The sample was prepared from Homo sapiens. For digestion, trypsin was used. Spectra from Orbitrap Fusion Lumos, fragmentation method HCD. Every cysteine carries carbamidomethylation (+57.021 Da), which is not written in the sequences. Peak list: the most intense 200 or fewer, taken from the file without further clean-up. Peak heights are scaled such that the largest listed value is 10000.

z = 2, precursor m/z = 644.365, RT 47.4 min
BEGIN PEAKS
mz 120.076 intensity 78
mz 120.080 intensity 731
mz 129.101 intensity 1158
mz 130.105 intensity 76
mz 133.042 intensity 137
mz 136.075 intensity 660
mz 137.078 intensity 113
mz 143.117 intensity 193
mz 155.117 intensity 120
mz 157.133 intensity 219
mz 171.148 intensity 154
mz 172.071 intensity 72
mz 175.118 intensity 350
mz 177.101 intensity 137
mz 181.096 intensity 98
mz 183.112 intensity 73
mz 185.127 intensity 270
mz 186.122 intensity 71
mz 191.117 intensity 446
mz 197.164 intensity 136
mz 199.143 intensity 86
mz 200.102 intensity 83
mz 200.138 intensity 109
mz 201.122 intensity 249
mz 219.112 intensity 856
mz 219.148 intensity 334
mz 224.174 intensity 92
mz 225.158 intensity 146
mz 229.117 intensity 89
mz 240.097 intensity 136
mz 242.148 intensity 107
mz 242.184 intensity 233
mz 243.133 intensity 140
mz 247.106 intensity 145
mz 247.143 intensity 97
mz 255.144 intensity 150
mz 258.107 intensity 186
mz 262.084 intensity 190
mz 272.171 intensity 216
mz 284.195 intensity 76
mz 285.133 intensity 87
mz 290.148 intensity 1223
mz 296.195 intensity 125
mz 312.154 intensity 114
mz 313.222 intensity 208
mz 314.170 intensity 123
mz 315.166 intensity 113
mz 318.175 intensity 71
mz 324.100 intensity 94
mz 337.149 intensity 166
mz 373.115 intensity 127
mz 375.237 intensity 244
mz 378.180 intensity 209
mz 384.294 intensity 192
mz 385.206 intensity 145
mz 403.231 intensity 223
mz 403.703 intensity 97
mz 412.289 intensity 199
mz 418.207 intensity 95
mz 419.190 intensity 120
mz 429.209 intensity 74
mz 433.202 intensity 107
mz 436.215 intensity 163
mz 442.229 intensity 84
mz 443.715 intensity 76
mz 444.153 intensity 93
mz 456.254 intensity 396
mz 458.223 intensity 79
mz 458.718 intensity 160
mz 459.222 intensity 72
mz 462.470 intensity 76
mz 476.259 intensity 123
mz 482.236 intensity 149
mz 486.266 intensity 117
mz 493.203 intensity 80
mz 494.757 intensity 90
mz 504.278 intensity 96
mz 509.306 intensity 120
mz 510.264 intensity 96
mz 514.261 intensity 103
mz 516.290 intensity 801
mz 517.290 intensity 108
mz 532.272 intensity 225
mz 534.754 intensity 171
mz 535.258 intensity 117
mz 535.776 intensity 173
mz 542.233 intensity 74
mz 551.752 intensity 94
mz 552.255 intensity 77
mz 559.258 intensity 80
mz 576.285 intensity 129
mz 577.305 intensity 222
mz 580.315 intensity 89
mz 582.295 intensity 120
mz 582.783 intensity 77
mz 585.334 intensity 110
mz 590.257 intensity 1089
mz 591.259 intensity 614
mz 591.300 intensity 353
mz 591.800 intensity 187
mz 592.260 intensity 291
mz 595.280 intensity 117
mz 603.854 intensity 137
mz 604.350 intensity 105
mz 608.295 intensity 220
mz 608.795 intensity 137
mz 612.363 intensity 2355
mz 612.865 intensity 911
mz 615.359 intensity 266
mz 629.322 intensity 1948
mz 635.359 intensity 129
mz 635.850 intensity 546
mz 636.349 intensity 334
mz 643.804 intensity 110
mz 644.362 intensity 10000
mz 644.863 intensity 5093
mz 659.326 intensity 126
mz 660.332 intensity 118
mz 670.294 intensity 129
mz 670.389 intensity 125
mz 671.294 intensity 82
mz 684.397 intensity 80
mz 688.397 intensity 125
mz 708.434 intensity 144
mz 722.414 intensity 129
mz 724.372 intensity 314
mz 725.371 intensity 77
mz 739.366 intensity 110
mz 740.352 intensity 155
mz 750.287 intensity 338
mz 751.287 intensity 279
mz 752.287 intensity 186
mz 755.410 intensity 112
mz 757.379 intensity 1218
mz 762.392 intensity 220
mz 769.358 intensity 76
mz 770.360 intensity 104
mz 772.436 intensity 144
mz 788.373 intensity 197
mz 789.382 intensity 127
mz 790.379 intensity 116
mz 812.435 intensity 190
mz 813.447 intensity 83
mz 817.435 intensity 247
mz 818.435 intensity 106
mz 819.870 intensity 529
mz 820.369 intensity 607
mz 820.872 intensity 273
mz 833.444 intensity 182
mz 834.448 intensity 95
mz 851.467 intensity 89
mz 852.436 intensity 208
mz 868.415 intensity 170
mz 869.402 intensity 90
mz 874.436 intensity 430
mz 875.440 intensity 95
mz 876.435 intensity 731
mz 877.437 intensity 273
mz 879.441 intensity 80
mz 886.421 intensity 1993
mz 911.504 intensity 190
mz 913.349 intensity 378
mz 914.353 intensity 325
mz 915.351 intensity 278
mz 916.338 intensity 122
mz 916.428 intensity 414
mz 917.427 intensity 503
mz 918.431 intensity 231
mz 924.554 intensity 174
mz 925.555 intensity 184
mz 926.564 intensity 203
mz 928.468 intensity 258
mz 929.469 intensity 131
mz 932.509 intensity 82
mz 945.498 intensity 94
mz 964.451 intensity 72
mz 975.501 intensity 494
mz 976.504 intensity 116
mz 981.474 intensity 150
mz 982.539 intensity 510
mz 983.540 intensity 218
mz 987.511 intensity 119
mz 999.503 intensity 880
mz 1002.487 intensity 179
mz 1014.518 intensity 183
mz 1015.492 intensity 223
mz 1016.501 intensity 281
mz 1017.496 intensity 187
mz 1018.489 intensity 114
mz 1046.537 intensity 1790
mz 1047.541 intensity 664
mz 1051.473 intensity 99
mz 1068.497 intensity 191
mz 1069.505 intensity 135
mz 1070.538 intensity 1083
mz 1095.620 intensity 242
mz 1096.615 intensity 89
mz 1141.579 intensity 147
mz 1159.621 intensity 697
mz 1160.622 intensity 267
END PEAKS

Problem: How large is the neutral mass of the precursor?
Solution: From (m/z − 1.00728) × 2 we get 1286.715 Da.

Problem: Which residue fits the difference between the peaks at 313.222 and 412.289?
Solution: Taking the difference yields 99.067, in agreement with valine (V), residue mass 99.068.

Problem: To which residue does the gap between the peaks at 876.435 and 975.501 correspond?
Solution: Gap of 99.066 observed, consistent with residue mass 99.068 for valine (V).

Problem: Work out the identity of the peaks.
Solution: 175.12 is y1; 272.17 is y2; 516.29 is y4; 615.36 is y5; 762.39 is y6; 876.44 is y7; 975.50 is y8; 1046.54 is y9; 1159.62 is y10; 580.32 is y10^2; 242.18 is b2; 313.22 is b3; 412.29 is b4; 772.44 is b7; 255.14 is y2-NH3; 812.44 is y7-CH4SO; 911.50 is y8-CH4SO; 982.54 is y9-CH4SO; 1095.62 is y10-CH4SO; 224.17 is b2-H2O; 225.16 is b2-NH3; 296.20 is b3-NH3; 509.31 is b5-NH3; 708.43 is b7-CH4SO; 755.41 is b7-NH3; 851.47 is b8-H2O; 384.29 is a4; 612.36 is parent-CH4SO^2; 635.36 is parent-H2O^2; 635.85 is parent-NH3^2; 644.36 is parent^2; 284.20 is internal-LAV; 120.08 is imm F; 517.29 is y4 13C; 612.87 is parent-CH4SO^2 13C; 636.35 is parent-NH3^2 13C; 644.86 is parent^2 13C; 877.44 is y7 13C; 976.50 is y8 13C; 983.54 is y9-CH4SO 13C; 1047.54 is y9 13C; 1096.62 is y10-CH4SO 13C; 1160.62 is y10 13C

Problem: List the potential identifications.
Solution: KLAVNM(ox)VPFPR
Posterior probability: 0.99
Likely co-fragmented peptide: FAALEQPEVER [z=2] - 219.11 is b2; 290.15 is b3; 403.23 is b4; 532.27 is b5; 629.32 is y5; 660.33 is b6; 757.38 is b7; 886.42 is b8; 999.50 is y8; 1070.54 is y9; 1141.58 is y10